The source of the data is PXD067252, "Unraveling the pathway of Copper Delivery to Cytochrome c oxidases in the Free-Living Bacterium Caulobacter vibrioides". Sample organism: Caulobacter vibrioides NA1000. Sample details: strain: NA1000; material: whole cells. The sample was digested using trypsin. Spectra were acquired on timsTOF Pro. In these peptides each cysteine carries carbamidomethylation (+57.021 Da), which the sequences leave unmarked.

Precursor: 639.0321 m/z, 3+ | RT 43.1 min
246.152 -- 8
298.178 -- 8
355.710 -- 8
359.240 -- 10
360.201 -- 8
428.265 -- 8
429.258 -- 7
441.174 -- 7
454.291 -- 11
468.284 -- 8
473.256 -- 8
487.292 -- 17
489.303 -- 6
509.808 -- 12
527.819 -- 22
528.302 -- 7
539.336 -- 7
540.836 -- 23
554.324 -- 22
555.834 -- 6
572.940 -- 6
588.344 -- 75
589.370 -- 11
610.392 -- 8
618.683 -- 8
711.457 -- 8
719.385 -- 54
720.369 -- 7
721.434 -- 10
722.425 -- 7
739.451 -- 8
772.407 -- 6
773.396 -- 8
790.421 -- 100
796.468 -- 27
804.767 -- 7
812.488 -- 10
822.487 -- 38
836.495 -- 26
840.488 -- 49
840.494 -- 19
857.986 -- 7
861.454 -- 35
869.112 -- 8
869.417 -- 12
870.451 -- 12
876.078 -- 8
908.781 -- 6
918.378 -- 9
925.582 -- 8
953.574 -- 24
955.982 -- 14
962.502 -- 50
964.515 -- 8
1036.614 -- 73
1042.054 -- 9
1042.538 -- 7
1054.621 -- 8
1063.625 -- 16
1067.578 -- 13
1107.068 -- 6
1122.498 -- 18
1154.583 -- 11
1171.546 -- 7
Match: SIARPITTLTAAMTQLAR (prob. 99%)
Modified residues: none
Formula: C82H147N25O25S
Share of listed intensity explained: 59%
Backbone bonds with an ion: 12 of 17
Protein: Methyl-accepting chemotaxis protein (CCNA_03247, A0A0H3CEE6)
Position in protein: 214-231
Assigned peaks:
246.152 -- 8 <y2>
298.178 -- 8 <unknown>
355.710 -- 8 <unknown>
359.240 -- 10 <y3>
360.201 -- 8 <y6²⁺>
428.265 -- 8 <b4>
429.258 -- 7 <unknown>
441.174 -- 7 <unknown>
454.291 -- 11 <unknown>
468.284 -- 8 <b9-H2O²⁺>
473.256 -- 8 <unknown>
487.292 -- 17 <y4>
489.303 -- 6 <unknown>
509.808 -- 12 <unknown>
527.819 -- 22 <b10²⁺>
528.302 -- 7 <unknown>
539.336 -- 7 <unknown>
540.836 -- 23 <unknown>
554.324 -- 22 <b11-H2O²⁺>
555.834 -- 6 <unknown>
572.940 -- 6 <unknown>
588.344 -- 75 <y5>
589.370 -- 11 <unknown>
610.392 -- 8 <unknown>
618.683 -- 8 <unknown>
711.457 -- 8 <unknown>
719.385 -- 54 <y6>
720.369 -- 7 <unknown>
721.434 -- 10 <b7-H2O>
722.425 -- 7 <b7-NH3>
739.451 -- 8 <b7>
772.407 -- 6 <y7-H2O>
773.396 -- 8 <y7-NH3>
790.421 -- 100 <y7>
796.468 -- 27 <unknown>
804.767 -- 7 <unknown>
812.488 -- 10 <unknown>
822.487 -- 38 <b8-H2O>
836.495 -- 26 <unknown>
840.488 -- 49 <unknown>
840.494 -- 19 <b8>
857.986 -- 7 <y16²⁺>
861.454 -- 35 <y8>
869.112 -- 8 <unknown>
869.417 -- 12 <unknown>
870.451 -- 12 <unknown>
876.078 -- 8 <unknown>
908.781 -- 6 <unknown>
918.378 -- 9 <unknown>
925.582 -- 8 <a9>
953.574 -- 24 <b9>
955.982 -- 14 <unknown>
962.502 -- 50 <y9>
964.515 -- 8 <unknown>
1036.614 -- 73 <b10-H2O>
1042.054 -- 9 <unknown>
1042.538 -- 7 <unknown>
1054.621 -- 8 <b10>
1063.625 -- 16 <unknown>
1067.578 -- 13 <unknown>
1107.068 -- 6 <unknown>
1122.498 -- 18 <unknown>
1154.583 -- 11 <unknown>
1171.546 -- 7 <unknown>